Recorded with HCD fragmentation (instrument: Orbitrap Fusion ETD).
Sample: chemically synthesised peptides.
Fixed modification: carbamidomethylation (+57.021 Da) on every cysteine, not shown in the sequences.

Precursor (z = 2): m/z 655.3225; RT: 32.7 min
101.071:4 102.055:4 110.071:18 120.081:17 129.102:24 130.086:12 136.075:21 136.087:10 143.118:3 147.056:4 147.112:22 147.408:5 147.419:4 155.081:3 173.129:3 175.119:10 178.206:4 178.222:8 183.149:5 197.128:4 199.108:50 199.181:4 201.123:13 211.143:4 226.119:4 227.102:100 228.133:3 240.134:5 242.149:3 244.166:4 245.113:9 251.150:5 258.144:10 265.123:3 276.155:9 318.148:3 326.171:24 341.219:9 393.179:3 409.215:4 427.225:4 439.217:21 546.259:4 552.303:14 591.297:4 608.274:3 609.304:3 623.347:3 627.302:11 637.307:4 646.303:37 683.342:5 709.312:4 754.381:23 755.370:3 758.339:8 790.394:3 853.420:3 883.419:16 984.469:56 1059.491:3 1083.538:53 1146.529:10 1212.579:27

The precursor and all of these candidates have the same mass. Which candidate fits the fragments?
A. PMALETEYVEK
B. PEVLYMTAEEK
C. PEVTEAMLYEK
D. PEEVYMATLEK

C, PEVTEAMLYEK.

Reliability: almost certain, 99%
Peak annotations: 147.112 = y1; 276.155 = y2; 439.217 = y3; 552.303 = y4; 683.342 = y5; 754.381 = y6; 883.419 = y7; 984.469 = y8; 1083.538 = y9; 1212.579 = y10; 227.102 = b2; 326.171 = b3; 627.302 = b6; 758.339 = b7; 129.102 = y1-H2O; 130.086 = y1-NH3; 258.144 = y2-H2O; 199.108 = a2; 173.129 = internal VT-CO; 201.123 = internal VT; 102.055 = immonium E; 136.075 = immonium Y